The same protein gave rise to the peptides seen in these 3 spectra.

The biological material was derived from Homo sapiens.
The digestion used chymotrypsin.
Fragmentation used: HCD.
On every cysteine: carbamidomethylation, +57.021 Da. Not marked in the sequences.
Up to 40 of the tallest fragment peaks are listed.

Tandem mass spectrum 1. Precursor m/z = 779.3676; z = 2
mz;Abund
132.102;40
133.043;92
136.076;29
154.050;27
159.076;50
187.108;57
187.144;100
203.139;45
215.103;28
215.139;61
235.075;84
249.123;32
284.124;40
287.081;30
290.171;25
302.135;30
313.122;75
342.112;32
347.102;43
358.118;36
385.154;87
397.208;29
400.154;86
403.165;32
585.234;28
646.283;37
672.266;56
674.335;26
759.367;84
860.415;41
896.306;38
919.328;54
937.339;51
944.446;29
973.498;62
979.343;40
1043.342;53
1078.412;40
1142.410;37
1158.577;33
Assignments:
mz,ion
187.144,a2
215.139,b2
249.123,y2-CH4SO
313.122,y2
400.154,y3
585.234,y5
674.335,b6
860.415,b7
973.498,b8
1158.577,b10
Peptide: TIKESDWLGQSM[Oxidation]F - 0.99

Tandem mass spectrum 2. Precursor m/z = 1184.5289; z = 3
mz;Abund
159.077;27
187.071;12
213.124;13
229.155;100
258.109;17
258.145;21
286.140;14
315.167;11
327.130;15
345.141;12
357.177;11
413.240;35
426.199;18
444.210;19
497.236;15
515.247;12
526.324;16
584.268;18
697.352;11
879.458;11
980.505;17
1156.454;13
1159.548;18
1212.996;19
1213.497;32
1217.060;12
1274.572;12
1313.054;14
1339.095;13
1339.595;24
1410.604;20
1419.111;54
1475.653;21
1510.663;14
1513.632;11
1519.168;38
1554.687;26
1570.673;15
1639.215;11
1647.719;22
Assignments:
mz,ion
159.077,b2
187.071,internal GE
229.155,y2
258.109,internal GEA
258.145,b3
286.140,internal VGE
315.167,b4
345.141,internal GEAS
357.177,internal AVGE
413.240,y4
426.199,b5-H2O
444.210,b5
497.236,b6-H2O
515.247,b6
526.324,y5
584.268,b7-H2O
697.352,b8-H2O
879.458,y8
980.505,y9
1159.548,y20 2+
1217.060,y21 2+
1274.572,y22 2+
1339.095,y23 2+
1339.595,y23 2+ isotope
1410.604,y24-NH3 2+
1419.111,y24 2+
1475.653,y25 2+
1510.663,y26-NH3 2+
1513.632,b27 2+
1519.168,y26 2+
1554.687,y27 2+
1639.215,y29-NH3 2+
1647.719,y29 2+
Peptide: SAVGEASICEDDWNSGERFTCTVTHTDLPSPL - 0.99

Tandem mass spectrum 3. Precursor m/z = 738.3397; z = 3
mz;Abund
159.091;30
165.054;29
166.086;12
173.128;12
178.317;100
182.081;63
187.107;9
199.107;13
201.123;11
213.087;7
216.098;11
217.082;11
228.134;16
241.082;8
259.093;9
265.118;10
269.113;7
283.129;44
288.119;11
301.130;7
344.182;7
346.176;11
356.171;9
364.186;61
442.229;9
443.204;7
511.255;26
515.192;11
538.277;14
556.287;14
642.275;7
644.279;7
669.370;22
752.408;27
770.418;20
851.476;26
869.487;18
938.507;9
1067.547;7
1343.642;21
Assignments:
mz,ion
159.091,immonium W
173.128,internal SI-CO
182.081,y1
187.107,internal VS
201.123,internal SI
216.098,internal NT
217.082,internal SE
241.082,internal EE-H2O
259.093,internal EE
265.118,y2-H2O
283.129,y2
288.119,internal TGE
301.130,internal WN
356.171,b3
443.204,b4
538.277,b5-H2O
556.287,b5
669.370,b6
752.408,b7-H2O
770.418,b7
851.476,b8-H2O
869.487,b8
938.507,b9-H2O
1067.547,b10-H2O
1343.642,b12
Peptide: FAHSILTVSEEEWNTGETY - 0.99

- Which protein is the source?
  Immunoglobulin heavy constant mu (IGHM, P01871).

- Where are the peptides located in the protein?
  TIKESDWLGQSMF (183-195), SAVGEASICEDDWNSGERFTCTVTHTDLPSPL (283-314), FAHSILTVSEEEWNTGETY (393-411).

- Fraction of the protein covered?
  covered=64; length=474 residues; coverage=14%